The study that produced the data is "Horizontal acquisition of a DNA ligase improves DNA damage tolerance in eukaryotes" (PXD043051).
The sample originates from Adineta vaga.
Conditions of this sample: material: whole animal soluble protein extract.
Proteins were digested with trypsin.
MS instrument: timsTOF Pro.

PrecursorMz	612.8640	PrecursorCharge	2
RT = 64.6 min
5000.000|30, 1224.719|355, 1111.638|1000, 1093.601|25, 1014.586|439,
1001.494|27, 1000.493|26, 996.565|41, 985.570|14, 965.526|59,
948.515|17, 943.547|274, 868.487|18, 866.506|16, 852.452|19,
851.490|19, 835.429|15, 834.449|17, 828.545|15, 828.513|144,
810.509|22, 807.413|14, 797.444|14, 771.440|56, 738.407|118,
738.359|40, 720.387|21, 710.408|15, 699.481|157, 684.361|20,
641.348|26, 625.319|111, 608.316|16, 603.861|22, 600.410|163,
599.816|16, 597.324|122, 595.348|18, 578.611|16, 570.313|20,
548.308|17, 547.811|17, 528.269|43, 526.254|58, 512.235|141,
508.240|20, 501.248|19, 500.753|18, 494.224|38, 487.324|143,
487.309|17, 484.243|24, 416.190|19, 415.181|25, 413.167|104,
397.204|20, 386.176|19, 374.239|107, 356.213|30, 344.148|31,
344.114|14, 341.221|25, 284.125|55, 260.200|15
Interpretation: LPADEVLINLK [low] or IPADEVLINLK [low]
Measured neutral mass: 1223.713 Da
Annotated peaks (top candidate): y_2 260.200, y_3 374.239, y_4 487.324, y_5 600.410, y_6 699.481, y_7 828.513, y_8 943.547, y_9 1014.586, y_10 1111.638, b_4 397.204, b_5 526.254, b_6 625.319, b_7 738.407, b_8 851.490, b_9 965.526, y_7-H2O 810.509, y_9-H2O 996.565, y_10-NH3 2+ 547.811, b_5-H2O 508.240, b_7-H2O 720.387, b_9-NH3 948.515, a_6 597.324, a_7 710.408, p-H2O 2+ 603.861, p 1224.719, int(PAD) 284.125, int(LIN) 341.221, int(DEV) 344.148, int(PADE) 413.167, int(ADEV) 415.181, int(PADEV) 512.235, y_10-NH3 2+ iso1 548.308